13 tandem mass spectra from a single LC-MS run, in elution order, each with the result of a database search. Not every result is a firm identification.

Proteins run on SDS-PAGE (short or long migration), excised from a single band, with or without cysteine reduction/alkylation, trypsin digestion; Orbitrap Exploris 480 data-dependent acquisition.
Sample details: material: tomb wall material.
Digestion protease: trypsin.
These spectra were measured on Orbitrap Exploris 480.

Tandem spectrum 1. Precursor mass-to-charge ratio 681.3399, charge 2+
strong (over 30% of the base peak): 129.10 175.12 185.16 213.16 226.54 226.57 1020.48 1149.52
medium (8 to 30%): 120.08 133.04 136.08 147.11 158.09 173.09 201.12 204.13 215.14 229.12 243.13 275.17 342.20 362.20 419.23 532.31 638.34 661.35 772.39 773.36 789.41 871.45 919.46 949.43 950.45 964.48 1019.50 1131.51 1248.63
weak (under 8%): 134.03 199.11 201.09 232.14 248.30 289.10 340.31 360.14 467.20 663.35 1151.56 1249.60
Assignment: IVEAC[+57.0215]QQ[+0.9840]LGSAGK
Est. probability: 98%
Backbone bonds with an ion: 11 of 12 | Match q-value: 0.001
Fragment matches:
ion	m/z
y1-H2O	129.10
Imm-C(cam)	133.04
y1	147.11
EA-CO internal	173.09
a2	185.16
EA internal	201.09
VE-CO internal	201.12
y2	204.13
b2	213.16
Q[+0.9840]L-CO internal	215.14
VE internal	229.12
Q[+0.9840]L internal	243.13
y3	275.17
C[+57.0215]Q internal	289.10
b3	342.20
AC[+57.0215]Q internal	360.14
y4	362.20
y5	419.23
y6	532.31
y7	661.35
y8-NH3	772.39
y8	789.41
y9	949.43
y10	1020.48
y11-H2O	1131.51
y11	1149.52

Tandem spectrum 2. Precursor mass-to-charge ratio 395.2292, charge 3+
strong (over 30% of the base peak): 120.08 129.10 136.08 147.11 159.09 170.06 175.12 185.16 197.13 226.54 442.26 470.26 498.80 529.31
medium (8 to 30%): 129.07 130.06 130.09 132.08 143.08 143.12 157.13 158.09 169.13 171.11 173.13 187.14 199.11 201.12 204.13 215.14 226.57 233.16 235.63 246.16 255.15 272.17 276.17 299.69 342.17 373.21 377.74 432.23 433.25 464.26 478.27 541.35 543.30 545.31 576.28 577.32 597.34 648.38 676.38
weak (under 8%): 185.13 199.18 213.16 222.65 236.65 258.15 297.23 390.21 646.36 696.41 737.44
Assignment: WLEGRPVVAR selected as M+1
Est. probability: 50%
Close rivals: WIEGRPVVAR selected as M+1 50%
The I/L forms fit the peaks equally well.
Fragment matches for the leading candidate:
ion	m/z
y1-NH3	158.09
Imm-W	159.09
y1	175.12
y4^2+	222.65
y2	246.16
a2	272.17
y7^2+	377.74
y8-H2O^2+	433.25
y8^2+	442.26
y9^2+	498.80
y5	541.35
y7-NH3	737.44

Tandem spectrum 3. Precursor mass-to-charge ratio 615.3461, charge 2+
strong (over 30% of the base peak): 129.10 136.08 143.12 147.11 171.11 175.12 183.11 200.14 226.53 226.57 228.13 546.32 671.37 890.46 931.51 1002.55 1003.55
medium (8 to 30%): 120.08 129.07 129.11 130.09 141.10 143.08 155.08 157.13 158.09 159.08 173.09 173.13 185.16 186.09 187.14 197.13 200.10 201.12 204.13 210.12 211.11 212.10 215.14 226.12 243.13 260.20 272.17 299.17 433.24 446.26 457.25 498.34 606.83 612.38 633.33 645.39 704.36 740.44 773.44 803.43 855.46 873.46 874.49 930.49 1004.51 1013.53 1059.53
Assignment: VTPGTQVINATK selected as M+1
Est. probability: 90%
Backbone bonds with an ion: 8 of 11 | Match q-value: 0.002
Fragment matches:
ion	m/z
y1-H2O	129.10
y1-NH3	130.09
y1	147.11
a2	173.13
b2-H2O	183.11
b2	201.12
y4	433.24
y5	546.32
y6	645.39
y7	773.44
y8	874.49
y9	931.51

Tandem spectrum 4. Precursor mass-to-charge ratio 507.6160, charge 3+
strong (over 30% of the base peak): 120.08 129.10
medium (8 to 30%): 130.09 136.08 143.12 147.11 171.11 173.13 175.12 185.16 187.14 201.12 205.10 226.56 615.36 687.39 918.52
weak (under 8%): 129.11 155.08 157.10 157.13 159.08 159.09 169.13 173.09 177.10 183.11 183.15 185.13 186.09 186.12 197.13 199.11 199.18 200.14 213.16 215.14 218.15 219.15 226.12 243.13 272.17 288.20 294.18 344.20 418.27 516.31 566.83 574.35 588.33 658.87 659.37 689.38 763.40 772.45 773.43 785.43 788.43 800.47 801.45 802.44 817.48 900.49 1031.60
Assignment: FGSPTITKDGVTVAK
Est. probability: 99%
Backbone bonds with an ion: 12 of 14 | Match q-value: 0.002 | Termini: one end was not made by the enzyme
Fragment matches:
ion	m/z
Imm-F	120.08
y1-H2O	129.10
y1-NH3	130.09
VA-CO internal	143.12
y1	147.11
GV internal	157.10
VA internal	171.11
a2	177.10
TI-CO internal	187.14
TI-H2O internal	197.13
PT internal	199.11
y2-H2O	200.14
y2-NH3	201.12
b2	205.10
TI internal	215.14
y2	218.15
y4	418.27
y10^2+	516.31
y11^2+	566.83
y6	574.35
y12^2+	615.36
y13^2+	658.87
y13^2+ isotope	659.37
y14^2+	687.39
y7	689.38
y8	817.48
y9	918.52
y10	1031.60

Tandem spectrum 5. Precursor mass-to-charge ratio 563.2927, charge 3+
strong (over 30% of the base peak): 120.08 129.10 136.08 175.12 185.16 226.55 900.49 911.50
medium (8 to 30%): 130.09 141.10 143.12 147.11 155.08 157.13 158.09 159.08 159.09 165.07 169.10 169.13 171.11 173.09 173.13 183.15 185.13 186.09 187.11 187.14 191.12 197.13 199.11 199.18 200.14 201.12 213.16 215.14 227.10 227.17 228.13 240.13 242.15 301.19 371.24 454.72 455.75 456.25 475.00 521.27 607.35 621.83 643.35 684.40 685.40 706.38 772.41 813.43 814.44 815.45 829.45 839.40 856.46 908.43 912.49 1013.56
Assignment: unassigned

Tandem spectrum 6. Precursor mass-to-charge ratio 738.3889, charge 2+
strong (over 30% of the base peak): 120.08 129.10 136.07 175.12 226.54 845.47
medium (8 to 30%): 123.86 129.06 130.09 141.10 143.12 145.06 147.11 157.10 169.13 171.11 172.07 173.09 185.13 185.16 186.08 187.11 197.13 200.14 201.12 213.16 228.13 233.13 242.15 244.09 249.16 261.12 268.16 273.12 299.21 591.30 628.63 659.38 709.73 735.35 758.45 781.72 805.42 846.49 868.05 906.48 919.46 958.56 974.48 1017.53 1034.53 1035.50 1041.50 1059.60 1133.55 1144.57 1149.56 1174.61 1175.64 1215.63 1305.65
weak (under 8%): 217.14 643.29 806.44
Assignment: NGEDTISVTGNVLR selected as M+1
Est. probability: 90%
Backbone bonds with an ion: 8 of 13
Fragment matches:
ion	m/z
b2	172.07
y1	175.12
a3	273.12
y6	659.38
y7	758.45
y8	845.47
y9	958.56
y10	1059.60
y11	1174.61

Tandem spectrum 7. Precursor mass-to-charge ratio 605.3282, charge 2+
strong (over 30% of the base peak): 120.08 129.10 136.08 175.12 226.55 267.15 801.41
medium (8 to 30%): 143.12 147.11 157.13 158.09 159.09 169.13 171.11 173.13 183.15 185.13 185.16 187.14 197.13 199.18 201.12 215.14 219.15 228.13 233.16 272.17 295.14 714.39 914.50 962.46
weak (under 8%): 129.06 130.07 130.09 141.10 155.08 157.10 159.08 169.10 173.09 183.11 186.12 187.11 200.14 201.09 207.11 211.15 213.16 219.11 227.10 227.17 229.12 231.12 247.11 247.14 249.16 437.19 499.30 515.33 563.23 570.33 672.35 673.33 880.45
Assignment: FFISGSAPLNR selected as M+1
Est. probability: 99%
Backbone bonds with an ion: 6 of 10 | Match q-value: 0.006
Fragment matches:
ion	m/z
Imm-F	120.08
y1-NH3	158.09
y1	175.12
a2	267.15
b2	295.14
y4	499.30
y5	570.33
y7	714.39
y8	801.41
y9	914.50

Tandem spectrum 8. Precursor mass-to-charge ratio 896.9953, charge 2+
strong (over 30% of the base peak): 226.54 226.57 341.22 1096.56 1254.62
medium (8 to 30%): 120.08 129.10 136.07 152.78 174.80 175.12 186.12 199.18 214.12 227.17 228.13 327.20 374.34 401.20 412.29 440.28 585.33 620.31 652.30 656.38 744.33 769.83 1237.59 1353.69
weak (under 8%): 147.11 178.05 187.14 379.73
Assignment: no confident match

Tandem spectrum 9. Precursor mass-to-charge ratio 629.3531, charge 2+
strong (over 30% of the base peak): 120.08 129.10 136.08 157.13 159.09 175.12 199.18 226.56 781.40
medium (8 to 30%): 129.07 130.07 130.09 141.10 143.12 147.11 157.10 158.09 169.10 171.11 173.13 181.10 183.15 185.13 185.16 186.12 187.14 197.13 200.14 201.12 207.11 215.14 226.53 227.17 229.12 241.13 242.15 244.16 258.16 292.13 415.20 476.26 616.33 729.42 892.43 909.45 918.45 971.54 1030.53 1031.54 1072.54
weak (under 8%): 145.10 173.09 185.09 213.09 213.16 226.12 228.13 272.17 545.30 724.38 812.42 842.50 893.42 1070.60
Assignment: WVELIATTPAR selected as M+1
Est. probability: 99%
Backbone bonds with an ion: 7 of 10 | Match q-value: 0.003
Fragment matches:
ion	m/z
y1-NH3	158.09
Imm-W	159.09
y1	175.12
a2	258.16
b3	415.20
y5	545.30
y6	616.33
y7	729.42
y8	842.50
y9	971.54
y10	1070.60

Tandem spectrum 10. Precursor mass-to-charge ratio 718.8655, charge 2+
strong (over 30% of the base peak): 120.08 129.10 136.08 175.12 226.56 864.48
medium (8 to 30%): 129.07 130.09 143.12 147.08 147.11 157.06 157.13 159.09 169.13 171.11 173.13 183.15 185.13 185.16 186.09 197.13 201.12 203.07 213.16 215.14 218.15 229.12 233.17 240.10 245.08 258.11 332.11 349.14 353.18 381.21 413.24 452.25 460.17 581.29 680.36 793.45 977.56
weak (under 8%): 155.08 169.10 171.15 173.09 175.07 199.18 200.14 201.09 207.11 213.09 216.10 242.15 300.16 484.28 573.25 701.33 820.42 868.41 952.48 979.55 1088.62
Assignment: unknown

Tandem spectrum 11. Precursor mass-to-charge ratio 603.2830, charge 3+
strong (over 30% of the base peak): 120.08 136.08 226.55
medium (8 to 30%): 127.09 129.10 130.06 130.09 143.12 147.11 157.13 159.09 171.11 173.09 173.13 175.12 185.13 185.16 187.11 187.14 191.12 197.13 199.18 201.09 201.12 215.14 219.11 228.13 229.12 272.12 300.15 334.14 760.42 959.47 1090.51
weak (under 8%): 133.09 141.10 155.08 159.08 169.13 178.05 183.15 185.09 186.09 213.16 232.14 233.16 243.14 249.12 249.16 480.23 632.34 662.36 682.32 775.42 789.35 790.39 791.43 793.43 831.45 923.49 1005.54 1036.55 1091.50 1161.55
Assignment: FADIAEAMGIDTHGMTK
Est. probability: 90%
Backbone bonds with an ion: 7 of 16 | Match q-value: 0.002
Fragment matches:
ion	m/z
Imm-F	120.08
y1-H2O	129.10
y1-NH3	130.09
y1	147.11
a2	191.12
b2	219.11
AEA internal	272.12
ADI internal	300.15
b3	334.14
y9^2+	480.23
y7	789.35
y9	959.47
y10	1090.51
y11	1161.55

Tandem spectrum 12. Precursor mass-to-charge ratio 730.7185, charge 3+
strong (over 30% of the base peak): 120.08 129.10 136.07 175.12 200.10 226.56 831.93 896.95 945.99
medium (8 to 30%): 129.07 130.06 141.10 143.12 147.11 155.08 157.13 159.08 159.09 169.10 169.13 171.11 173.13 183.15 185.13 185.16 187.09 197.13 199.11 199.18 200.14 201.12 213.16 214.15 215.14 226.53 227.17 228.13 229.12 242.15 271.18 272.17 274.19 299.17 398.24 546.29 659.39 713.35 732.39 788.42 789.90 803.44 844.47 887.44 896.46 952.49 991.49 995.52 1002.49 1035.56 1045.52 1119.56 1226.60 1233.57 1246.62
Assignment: AGAVVEPYRPDLFDLNASVR selected as M+1
Est. probability: 90%
Backbone bonds with an ion: 9 of 19 | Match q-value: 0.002
Fragment matches:
ion	m/z
Imm-F	120.08
b2	129.07
Imm-Y	136.07
y1	175.12
b3	200.10
GAV internal	228.13
a4	271.18
y2	274.19
b4	299.17
b5	398.24
y5	546.29
y6	659.39
y14^2+	831.93
y15-H2O^2+	887.44
y15^2+	896.46
y16^2+	945.99
y17^2+	995.52

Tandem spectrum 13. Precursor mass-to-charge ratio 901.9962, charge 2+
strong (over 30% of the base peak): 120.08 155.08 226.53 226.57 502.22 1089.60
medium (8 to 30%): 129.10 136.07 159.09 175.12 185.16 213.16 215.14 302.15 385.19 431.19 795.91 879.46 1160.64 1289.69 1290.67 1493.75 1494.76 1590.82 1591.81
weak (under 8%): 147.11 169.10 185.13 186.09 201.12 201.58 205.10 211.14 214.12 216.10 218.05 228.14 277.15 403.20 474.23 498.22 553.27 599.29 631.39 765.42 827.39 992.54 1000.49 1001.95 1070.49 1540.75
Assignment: no peptide assigned